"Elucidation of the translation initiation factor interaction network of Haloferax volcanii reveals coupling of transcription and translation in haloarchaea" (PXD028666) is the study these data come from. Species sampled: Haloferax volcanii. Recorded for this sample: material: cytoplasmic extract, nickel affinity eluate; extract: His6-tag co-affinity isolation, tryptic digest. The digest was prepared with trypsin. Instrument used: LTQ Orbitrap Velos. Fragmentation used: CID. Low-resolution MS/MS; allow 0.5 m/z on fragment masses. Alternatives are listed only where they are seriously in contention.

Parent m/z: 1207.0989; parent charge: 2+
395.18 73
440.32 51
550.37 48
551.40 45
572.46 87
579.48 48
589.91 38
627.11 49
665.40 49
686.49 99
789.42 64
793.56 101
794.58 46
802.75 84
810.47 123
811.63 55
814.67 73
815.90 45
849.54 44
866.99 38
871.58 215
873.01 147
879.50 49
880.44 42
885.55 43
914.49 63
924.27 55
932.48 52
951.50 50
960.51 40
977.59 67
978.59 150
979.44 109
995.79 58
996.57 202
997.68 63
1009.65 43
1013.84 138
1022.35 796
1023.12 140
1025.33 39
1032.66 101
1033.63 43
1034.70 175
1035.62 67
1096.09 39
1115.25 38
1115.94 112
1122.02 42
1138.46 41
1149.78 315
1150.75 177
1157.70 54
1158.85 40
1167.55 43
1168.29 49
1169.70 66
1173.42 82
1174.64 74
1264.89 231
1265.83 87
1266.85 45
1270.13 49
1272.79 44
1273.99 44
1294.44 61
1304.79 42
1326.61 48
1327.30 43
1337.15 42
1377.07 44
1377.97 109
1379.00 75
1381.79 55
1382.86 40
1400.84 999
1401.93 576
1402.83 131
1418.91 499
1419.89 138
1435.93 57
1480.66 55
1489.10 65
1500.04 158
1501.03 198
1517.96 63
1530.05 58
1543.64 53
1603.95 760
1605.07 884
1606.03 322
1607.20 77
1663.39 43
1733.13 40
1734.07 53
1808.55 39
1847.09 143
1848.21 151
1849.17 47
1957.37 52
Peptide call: ALGEPVNEPELDDYGELNAVIR - 0.99
PTMs: none | Chemical formula: C105H165N27O38 | Precursor mass error: +1.0 ppm | Share of listed intensity explained: 39% | Bond coverage: 10 of 21 | Precursor neutral mass: 2412.183 Da | Residues the ladder does not order: A1-L2, G3-E4, P5-V6, P9-E10, L11-D13, E16-L17, N18-R22
Assignments: 572.46 y5 | 814.67 y7 | 871.58 y8 | 1034.70 y9 | 1377.97 y12 | 1603.95 y14 | 802.75 y14^2 | 1733.13 y15 | 1847.09 y16 | 924.27 y16^2 | 1022.35 y18^2 | 1115.25 y20^2 | 810.47 b8 | 793.56 b8-NH3 | 1149.78 y10 or b11 | 1264.89 y11 or b12 | 794.58 b8-NH3 iso1 | 811.63 b8 iso1 | 1035.62 y9 iso1 | 1379.00 y12 iso1 | 1605.07 y14 iso1 | 1734.07 y15 iso1 | 1848.21 y16 iso1